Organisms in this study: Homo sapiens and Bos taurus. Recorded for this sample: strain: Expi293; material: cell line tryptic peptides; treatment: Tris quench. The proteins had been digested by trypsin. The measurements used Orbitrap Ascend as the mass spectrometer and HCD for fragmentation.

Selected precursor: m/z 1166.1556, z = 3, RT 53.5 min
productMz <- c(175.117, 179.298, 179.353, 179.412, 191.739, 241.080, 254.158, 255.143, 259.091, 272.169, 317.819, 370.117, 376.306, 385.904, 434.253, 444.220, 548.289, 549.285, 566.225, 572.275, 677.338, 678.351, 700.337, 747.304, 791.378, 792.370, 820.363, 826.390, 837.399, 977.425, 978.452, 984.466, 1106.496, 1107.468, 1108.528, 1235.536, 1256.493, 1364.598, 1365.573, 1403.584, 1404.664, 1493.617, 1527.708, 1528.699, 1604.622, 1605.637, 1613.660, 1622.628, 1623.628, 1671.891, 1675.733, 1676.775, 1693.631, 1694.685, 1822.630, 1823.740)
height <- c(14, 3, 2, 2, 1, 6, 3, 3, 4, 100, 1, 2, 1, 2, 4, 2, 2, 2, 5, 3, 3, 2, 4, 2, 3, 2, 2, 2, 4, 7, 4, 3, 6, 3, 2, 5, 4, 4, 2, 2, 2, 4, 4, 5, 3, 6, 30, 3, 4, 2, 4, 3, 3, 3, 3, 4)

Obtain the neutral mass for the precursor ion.
The m/z less the proton mass (1.00728), all multiplied by 3, is 3495.445 Da.

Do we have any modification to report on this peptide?
Yes, specifically a TMTpro tag on the N-terminus.

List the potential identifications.
[+304.2071]-ENENGEEEEEEAEFGEEDLFHQQGDPR
Match confidence: 99%
Alternatives: nothing close

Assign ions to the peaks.
y1 +R 175.117, y2 +P 272.169, y4 +GD 444.220, y5 +Q 572.275, y6 +Q 700.337, y7 +H 837.399, y8 +F 984.466, y9^2+ +L 549.285, y13 1527.708, b1 +[+304.2071]-E 434.253, b2 +N 548.289, b3 +E 677.338, b4 +N 791.378, b7 +GEE 1106.496, b8 +E 1235.536, b9 +E 1364.598, b10 +E 1493.617, y2-NH3 255.143, y7-NH3 820.363, b11-H2O 1604.622, b11-NH3 1605.637, int. EE-H2O 241.080, int. EE 259.091, y13 iso1 1528.699

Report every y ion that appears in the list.
y1, y2, y4, y5, y6, y7, y8, y9 and y13.

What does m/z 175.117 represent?
m/z 175.117 represents y1, namely the last residue (R), charge 1+.